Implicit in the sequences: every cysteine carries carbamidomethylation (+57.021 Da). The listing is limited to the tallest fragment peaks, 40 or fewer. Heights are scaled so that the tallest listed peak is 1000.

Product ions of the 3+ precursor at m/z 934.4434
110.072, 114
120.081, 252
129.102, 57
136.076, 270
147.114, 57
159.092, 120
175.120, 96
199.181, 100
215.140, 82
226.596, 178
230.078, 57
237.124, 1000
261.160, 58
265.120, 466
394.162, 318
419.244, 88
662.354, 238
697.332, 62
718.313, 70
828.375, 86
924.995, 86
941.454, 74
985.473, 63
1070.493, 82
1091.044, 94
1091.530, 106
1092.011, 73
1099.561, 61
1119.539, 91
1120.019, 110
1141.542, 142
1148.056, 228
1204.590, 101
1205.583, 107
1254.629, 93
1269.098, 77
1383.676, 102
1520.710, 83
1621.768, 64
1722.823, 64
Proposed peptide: TYELGGPDVFTTHELAEIMYDMIR (prob. 99%)
Mods: none
Formula: C125H189N29O40S2
Calculated monoisotopic mass: 2800.3088 Da
Precursor error: -0.2 ppm
Matched intensity: 70%
Cleavages seen: 16 of 23
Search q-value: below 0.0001
Source protein: NADH dehydrogenase [ubiquinone] 1 alpha subcomplex subunit 9, mitochondrial (At2g20360, Q9SK66)
Taxon: Arabidopsis thaliana
Measured neutral mass: 2800.308 Da
Stretches of unproven order: T1-Y2, G6-F10, Y20-D21, M22-I23
Explained peaks: 237.124 is a2 | 265.120 is b2 | 394.162 is b3 | 136.076 is Imm-Y | 120.081 is Imm-F | 1148.056 is y20 2+ | 1141.542 is y9 | 110.072 is Imm-H | 1383.676 is y11 | 1204.590 is y21 2+ | 175.120 is y1 | 1254.629 is y10 | 1119.539 is y19 2+ | 419.244 is y3 | 828.375 is y6 | 1520.710 is y12 | 1070.493 is y8 | 1269.098 is y22 2+ | 941.454 is y7 | 1621.768 is y13 | 1722.823 is y14 | 697.332 is y5

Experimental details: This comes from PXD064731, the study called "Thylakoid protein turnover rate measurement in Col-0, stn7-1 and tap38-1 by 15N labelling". Sample from Arabidopsis thaliana. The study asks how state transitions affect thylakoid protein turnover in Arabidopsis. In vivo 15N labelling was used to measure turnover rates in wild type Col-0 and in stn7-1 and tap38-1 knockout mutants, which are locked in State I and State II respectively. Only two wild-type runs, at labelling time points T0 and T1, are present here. The sample: strain: Col-0; genotype: wild type; treatment: 15N metabolic labelling. Protease: trypsin. Fragmentation was carried out by HCD, with Orbitrap Exploris 240 as the instrument.